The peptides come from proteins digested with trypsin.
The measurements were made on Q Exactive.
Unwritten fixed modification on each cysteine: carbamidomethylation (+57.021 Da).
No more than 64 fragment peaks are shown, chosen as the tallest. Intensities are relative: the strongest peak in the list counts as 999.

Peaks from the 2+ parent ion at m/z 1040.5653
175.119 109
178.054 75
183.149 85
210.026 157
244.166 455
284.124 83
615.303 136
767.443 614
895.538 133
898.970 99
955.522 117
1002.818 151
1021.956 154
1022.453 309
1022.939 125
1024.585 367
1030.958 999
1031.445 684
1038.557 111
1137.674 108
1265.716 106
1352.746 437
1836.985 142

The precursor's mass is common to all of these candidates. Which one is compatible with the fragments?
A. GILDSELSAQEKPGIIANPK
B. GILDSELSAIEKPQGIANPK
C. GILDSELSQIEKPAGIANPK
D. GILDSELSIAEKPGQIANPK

Candidate C.

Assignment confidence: 0.99
Assignments: 244.17 [y2+], 615.30 [b6+], 767.44 [y8+], 895.54 [y9+], 898.97 [y17++], 955.52 [y18++], 1024.59 [y10+], 1038.56 [b10-H2O+], 1137.67 [y11+], 1265.72 [y12+], 1352.75 [y13+], 1836.99 [b18+]